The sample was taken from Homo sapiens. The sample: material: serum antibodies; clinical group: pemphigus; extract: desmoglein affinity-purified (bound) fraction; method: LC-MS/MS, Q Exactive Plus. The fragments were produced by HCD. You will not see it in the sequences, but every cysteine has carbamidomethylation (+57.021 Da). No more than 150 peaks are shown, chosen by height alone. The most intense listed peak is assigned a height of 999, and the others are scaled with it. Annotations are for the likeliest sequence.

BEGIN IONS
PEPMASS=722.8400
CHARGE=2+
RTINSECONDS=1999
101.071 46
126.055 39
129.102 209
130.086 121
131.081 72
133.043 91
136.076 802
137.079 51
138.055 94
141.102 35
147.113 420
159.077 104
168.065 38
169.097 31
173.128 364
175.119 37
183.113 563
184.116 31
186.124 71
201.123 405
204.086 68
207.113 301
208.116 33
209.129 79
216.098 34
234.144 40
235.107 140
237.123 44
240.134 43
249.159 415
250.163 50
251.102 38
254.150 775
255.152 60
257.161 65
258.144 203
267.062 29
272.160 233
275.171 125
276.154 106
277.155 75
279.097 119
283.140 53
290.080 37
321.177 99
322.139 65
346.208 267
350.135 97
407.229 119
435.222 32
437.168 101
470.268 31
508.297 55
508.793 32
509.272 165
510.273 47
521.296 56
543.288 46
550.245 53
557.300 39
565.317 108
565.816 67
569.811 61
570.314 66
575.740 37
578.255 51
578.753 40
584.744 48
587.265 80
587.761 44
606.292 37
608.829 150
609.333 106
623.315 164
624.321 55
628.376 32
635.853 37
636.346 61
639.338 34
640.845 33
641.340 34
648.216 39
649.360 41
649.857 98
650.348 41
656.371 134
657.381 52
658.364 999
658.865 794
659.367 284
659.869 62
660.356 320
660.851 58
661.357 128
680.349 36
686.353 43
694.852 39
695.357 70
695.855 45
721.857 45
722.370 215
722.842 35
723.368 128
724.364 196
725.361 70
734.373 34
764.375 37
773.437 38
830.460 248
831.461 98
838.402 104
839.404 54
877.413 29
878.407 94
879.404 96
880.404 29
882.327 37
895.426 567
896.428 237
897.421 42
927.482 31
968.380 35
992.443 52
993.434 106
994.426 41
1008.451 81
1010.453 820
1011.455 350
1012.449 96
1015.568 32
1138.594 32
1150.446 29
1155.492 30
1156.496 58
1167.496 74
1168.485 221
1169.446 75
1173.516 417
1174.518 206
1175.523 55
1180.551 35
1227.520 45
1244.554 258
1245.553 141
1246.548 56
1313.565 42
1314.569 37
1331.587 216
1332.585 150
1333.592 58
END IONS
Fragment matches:
147.113: y1
275.171: y2
346.208: y3
509.272: y4
623.315: y5
838.402: y7
895.426: y8
1010.453: y9
1173.516: y10
587.265: y10²⁺
1244.554: y11
1331.587: y12
201.123: b2
272.160: b3
435.222: b4
550.245: b5
129.102: y1-H2O
130.086: y1-NH3
257.161: y2-H2O
258.144: y2-NH3
606.292: y5-NH3
877.413: y8-H2O
878.407: y8-NH3
992.443: y9-H2O
993.434: y9-NH3
1156.496: y10-NH3
578.255: y10-H2O²⁺
1227.520: y11-NH3
1313.565: y12-H2O
183.113: b2-H2O
254.150: b3-H2O
173.128: a2
407.229: a4
722.842: prec²⁺
131.081: internal SA-CO
159.077: internal SA
207.113: internal AY-CO
216.098: internal NT
235.107: internal AY
251.102: internal YN[Deamidated]-CO
279.097: internal YN[Deamidated]
322.139: internal SAY
350.135: internal AYN[Deamidated]
437.168: internal SAYN[Deamidated]
101.071: imm Q
136.076: imm Y
137.079: imm Y M+1
184.116: b2-H2O M+1
208.116: internal AY-CO M+1
255.152: b3-H2O M+1
510.273: y4 M+1
578.753: y10-H2O²⁺ M+1
624.321: y5 M+1
839.404: y7 M+1
879.404: y8-NH3 M+1
880.404: y8-NH3 M+2
896.428: y8 M+1
1011.455: y9 M+1
1174.518: y10 M+1
1175.523: y10 M+2
1245.553: y11 M+1
1246.548: y11 M+2
1314.569: y12-H2O M+1
1332.585: y12 M+1
1333.592: y12 M+2
Candidate peptides: {"ISAYN[Deamidated]GNTNYAQK": "99%"}
PTMs: deamidation on N5 | Calculated mass: 1443.6630 Da | Precursor mass error: +1.7 ppm | Matched intensity: 58% | Source protein: Immunoglobulin heavy variable 1-18 (IGHV1-18, A0A0C4DH31) | Location: 70-82 | Organism: Homo sapiens | Measured neutral mass: 1443.665 Da